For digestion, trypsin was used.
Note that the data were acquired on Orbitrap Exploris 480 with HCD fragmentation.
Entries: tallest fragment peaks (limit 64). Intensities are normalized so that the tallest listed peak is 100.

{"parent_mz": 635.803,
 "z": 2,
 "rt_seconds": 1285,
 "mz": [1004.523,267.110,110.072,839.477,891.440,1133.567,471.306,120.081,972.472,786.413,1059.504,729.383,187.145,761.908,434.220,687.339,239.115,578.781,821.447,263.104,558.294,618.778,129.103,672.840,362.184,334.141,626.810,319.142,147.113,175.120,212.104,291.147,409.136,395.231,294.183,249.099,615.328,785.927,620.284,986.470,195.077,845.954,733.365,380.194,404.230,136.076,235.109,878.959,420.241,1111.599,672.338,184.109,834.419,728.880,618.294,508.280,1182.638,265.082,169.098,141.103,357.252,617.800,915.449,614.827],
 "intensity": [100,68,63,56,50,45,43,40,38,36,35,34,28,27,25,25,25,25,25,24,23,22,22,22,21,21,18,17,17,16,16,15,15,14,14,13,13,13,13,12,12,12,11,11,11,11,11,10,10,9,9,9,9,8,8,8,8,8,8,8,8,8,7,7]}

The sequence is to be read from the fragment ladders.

Precursor m/z 635.803 at 2+ works out to 1269.591 Da neutral mass.

y-ion ladder, read starting at the C-terminus, from H2O plus a proton (19.018):
y1 147.113: +128.095 = K
y2 294.183: +147.070 = F
y3 395.231: +101.048 = T
y4 558.294: +163.063 = Y
y5 687.339: +129.045 = E
y6 786.413: +99.074 = V
y7 915.449: +129.036 = E
y8 972.472: +57.023 = G
y9 1059.504: +87.032 = S
The whole peptide (MH+) lies 211.09 above the last y ion, matching a gap, perhaps N + P

Sequence with mass gaps: (211.09 Da)SGEVEYTFK.

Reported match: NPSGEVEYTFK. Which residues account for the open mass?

NP accounts for the 211.09 gap (calc. 211.096).
The peptide's calculated mass is 1269.588 Da.

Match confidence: 0.99
Peak annotations: y1 (147.113), y2 (294.183), y3 (395.231), y4 (558.294), y5 (687.339), y6 (786.413), y7 (915.449), y8 (972.472), y9 (1059.504), y10²⁺ (578.781), b2 (212.104), y1-H2O (129.103), b2-NH3 (195.077), a2 (184.109), F immonium (120.081), Y immonium (136.076)